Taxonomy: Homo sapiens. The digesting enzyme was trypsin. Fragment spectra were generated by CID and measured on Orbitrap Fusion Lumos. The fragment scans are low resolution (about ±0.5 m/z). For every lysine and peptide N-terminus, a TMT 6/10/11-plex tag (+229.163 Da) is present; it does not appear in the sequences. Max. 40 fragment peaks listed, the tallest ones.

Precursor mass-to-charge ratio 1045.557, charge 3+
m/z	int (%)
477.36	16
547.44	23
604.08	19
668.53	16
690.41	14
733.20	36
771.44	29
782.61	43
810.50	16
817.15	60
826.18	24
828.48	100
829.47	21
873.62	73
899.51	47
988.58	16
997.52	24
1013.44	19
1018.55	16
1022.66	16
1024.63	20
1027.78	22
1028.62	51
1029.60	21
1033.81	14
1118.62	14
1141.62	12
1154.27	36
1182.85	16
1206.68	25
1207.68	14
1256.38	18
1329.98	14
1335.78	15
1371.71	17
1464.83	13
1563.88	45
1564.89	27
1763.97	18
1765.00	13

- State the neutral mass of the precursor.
  3133.649 Da, which is the difference m/z − 1.00728 multiplied by 3.

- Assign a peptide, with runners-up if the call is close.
  ELAFFANALEEVSIETIEAGFM[Oxidation]TK (near certain)

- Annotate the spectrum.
  y2 477.36
b8^2+ 547.44
b9^2+ 604.08
b10^2+ 668.53
b4 690.41
y4 771.44
b12^2+ 782.61
y5-H2O 810.50
b13-H2O^2+ 817.15
b13^2+ 826.18
y5 828.48
y5 isotope 829.47
b14-H2O^2+ 873.62
y6 899.51
b16-H2O^2+ 988.58
b16^2+ 997.52
b7 1022.66
y7 1028.62
y7 isotope 1029.60
b18^2+ 1118.62
y8 1141.62
b19^2+ 1154.27
b20^2+ 1182.85
b9 1206.68
b9 isotope 1207.68
b21^2+ 1256.38
b22^2+ 1329.98
b10 1335.78
y10 1371.71
b11 1464.83
b12 1563.88
b12 isotope 1564.89
b14 1763.97
b14 isotope 1765.00

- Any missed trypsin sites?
  No.

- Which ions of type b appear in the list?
  b4, b7, b8, b9, b10, b11, b12, b13, b14, b16, b18, b19, b20, b21 and b22.

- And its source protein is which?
  Isocitrate dehydrogenase [NADP] cytoplasmic (IDH1, O75874), residues 351 to 374.